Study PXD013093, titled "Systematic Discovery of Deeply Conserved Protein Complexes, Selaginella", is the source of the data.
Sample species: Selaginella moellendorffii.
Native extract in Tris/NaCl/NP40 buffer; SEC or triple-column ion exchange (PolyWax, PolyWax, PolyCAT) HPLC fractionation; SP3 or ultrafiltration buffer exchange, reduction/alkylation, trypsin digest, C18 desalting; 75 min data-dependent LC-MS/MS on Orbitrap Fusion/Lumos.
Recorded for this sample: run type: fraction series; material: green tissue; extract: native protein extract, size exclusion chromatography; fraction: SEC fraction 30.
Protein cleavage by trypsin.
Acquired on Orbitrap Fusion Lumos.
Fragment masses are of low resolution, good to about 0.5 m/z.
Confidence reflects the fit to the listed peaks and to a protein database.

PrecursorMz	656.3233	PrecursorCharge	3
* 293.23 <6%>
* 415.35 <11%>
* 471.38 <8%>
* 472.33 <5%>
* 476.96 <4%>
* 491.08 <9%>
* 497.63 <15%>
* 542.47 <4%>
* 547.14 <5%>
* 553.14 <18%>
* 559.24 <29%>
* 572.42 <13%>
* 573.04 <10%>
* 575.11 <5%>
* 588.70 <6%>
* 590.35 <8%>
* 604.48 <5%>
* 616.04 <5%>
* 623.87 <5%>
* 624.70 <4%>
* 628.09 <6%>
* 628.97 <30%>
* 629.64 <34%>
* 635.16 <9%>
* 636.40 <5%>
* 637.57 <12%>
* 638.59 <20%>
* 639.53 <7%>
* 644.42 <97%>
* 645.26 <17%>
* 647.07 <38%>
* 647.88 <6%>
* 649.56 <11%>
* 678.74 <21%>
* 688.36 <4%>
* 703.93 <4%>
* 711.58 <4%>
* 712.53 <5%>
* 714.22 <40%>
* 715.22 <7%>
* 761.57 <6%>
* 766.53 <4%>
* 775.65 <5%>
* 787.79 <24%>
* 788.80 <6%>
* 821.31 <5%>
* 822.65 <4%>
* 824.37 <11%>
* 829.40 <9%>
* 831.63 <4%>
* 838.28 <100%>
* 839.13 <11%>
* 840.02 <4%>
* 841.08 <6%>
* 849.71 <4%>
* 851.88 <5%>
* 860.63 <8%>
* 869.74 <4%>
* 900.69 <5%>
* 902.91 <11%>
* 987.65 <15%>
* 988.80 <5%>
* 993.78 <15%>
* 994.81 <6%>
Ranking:
- YETM(+15.99)AVLRPDITEEQR 99%
PTMs: oxidation on M4
Calculated monoisotopic mass: 1965.9466 Da
Matched intensity: 38%
Cleavages seen: 9 of 15
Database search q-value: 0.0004
Protein: Ribosomal protein S6 (SELMODRAFT_48625, D8RV12)
Protein positions: 13-28
Ions assigned: 987.65 (y8); 572.42 (y9^2); 628.97 (y10^2); 678.74 (y11^2); 714.22 (y12^2); 787.79 (y13^2); 838.28 (y14^2); 559.24 (y14^3); 902.91 (y15^2); 293.23 (b2); 824.37 (b7); 491.08 (b8^2); 703.93 (b12^2); 988.80 (y8 13C)